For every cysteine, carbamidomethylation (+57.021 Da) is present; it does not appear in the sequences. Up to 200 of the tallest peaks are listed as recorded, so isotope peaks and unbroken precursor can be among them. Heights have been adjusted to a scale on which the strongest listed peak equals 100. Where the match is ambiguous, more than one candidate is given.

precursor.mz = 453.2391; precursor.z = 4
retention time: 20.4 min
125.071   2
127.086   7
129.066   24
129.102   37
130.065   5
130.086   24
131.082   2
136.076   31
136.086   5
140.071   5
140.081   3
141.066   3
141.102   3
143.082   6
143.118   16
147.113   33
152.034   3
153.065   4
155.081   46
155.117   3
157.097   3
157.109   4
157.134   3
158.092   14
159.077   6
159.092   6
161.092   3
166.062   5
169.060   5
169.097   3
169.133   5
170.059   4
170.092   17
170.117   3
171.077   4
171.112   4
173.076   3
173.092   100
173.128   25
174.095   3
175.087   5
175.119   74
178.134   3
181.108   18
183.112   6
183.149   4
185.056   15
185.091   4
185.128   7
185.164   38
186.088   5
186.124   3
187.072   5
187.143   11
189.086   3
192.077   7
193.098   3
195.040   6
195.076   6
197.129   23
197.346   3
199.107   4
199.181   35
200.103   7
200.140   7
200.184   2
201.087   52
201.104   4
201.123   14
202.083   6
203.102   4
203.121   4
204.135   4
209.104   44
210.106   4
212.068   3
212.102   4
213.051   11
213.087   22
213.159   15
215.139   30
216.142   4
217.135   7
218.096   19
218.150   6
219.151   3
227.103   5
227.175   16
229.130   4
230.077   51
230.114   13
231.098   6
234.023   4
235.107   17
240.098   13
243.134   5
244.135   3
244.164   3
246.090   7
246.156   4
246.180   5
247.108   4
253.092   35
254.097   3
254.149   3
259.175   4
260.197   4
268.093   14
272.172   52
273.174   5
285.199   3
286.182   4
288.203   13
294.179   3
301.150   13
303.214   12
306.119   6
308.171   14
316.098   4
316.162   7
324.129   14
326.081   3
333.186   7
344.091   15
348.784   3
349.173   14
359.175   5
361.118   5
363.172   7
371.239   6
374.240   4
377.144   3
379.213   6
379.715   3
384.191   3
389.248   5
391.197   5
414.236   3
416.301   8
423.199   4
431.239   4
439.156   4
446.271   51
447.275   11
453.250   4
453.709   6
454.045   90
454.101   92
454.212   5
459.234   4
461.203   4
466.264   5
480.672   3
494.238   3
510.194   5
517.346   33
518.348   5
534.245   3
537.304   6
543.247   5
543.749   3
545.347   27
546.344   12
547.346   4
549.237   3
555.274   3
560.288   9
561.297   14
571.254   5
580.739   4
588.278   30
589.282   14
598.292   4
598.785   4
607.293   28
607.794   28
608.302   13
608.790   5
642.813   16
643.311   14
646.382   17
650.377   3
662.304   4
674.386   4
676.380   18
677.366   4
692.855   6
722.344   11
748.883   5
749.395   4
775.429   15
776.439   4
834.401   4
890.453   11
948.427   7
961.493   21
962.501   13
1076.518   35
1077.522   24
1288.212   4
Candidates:
  AEILVAHDADEETIRK (firm)
Mods: none
Formula: C77H128N22O28
Calculated mass: 1808.9268 Da
Share of listed intensity explained: 26%
Cleavages seen: 13 of 15
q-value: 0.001
Residues whose order the peaks leave open: A1-E2, L4-V5
Assignments: y1 (147.113), y2 (303.214), y3 (416.301), y4 (517.346), y4++ (259.175), y5 (646.382), y6 (775.429), y7 (890.453), y8 (961.493), y9 (1076.518), y10++ (607.293), y11++ (642.813), y13++ (748.883), b2 (201.087), b15+++ (555.274), y1-H2O (129.102), y1-NH3 (130.086), y3-NH3++ (200.140), y6-H2O++ (379.213), y10-H2O++ (598.292), y10-NH3++ (598.785), a2 (173.092), int VAH (308.171), int AHD (324.129), int TIR (371.239), int VAHD (423.199), int HDAD (439.156), a2 M+1 (174.095), y6-H2O++ M+1 (379.715), y4 M+1 (518.348), y10++ M+1 (607.794), y11++ M+1 (643.311), y6 M+1 (776.439), y8 M+1 (962.501), y9 M+1 (1077.522)

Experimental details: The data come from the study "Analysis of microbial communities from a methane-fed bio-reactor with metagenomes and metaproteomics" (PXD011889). Conditions of this sample: organism: bioreactor microbial community (Methylocystis, Pseudoxanthomonas, Meiothermus); treatment: methane with selenate as electron acceptor. Digest: trypsin. Fragmentation was carried out by HCD, with Q Exactive Plus as the instrument.